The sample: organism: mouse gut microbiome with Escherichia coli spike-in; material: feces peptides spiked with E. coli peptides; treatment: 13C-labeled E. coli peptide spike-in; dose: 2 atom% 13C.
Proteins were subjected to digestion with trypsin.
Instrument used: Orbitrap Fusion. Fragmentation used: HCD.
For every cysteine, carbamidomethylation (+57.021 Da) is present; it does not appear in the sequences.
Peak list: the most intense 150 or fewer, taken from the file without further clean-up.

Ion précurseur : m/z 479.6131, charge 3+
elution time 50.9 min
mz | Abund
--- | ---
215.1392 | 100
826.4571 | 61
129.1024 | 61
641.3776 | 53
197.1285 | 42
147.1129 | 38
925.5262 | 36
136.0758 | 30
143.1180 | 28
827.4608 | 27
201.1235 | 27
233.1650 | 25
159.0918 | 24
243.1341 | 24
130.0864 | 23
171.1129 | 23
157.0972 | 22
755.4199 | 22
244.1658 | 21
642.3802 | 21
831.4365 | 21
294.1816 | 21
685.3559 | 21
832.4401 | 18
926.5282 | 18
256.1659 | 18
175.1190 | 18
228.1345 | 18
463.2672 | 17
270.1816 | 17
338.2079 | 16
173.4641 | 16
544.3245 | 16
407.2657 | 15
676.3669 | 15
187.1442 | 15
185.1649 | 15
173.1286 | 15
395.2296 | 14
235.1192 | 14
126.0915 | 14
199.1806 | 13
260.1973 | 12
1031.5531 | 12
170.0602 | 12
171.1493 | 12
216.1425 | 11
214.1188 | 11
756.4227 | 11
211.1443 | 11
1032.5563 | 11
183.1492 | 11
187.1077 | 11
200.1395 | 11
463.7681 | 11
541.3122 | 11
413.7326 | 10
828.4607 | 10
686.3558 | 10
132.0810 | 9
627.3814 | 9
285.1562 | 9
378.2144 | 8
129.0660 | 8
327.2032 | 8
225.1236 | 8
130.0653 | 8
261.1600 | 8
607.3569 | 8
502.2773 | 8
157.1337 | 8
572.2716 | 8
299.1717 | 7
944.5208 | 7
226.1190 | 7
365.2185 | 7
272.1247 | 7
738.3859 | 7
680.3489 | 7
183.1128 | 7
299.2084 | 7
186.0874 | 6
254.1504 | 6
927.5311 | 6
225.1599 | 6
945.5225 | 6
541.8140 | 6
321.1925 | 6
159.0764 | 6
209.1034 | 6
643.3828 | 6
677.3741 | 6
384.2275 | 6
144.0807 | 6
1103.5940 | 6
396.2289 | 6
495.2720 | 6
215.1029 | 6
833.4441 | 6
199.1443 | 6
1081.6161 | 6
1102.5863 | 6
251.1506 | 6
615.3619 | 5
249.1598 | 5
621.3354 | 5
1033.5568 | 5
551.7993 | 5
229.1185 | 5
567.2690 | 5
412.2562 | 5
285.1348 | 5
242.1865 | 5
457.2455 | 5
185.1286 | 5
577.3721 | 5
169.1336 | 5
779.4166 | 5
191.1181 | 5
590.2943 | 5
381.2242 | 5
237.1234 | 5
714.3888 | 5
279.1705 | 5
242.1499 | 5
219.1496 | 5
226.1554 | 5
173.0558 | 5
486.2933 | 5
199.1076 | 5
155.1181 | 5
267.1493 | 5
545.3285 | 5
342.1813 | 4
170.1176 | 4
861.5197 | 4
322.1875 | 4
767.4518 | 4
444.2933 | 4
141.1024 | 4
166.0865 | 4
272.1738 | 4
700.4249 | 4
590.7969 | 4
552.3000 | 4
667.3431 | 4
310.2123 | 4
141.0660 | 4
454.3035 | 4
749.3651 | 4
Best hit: EILGVVANPHFLK (0.99)
Chemical formula: C68H109N17O17
Precursor mass error: -0.9 ppm
Matched intensity: 43%
Cleavages seen: 10 of 12
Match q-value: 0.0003
Precursor neutral mass: 1435.817 Da
Interpreted peaks: 129.10 [y1-H2O+] | 130.09 [y1-NH3+] | 147.11 [y1+] | 215.14 [a2+] | 216.14 [a2+ 13C] | 225.12 [b2-H2O+] | 242.19 [y2-H2O+] | 243.13 [b2+] | 256.17 [int GVV] | 260.20 [y2+] | 270.18 [int LGV] | 285.16 [int VAN] | 321.19 [y5++] | 327.20 [int GVVA] | 338.21 [b3-H2O+] | 378.21 [y6++] | 384.23 [int VVAN] | 395.23 [b4-H2O+] | 396.23 [b4-H2O+ 13C] | 407.27 [y3+] | 413.73 [y7++] | 463.27 [y8++] | 463.77 [y8++ 13C] | 495.27 [int PHFL] | 541.31 [y10++] | 541.81 [y10++ 13C] | 544.32 [y4+] | 545.33 [y4+ 13C] | 641.38 [y5+] | 642.38 [y5+ 13C] | 643.38 [y5+ 13C2] | 755.42 [y6+] | 756.42 [y6+ 13C] | 826.46 [y7+] | 827.46 [y7+ 13C] | 828.46 [y7+ 13C2] | 925.53 [y8+] | 926.53 [y8+ 13C] | 927.53 [y8+ 13C2] | 1081.62 [y10+]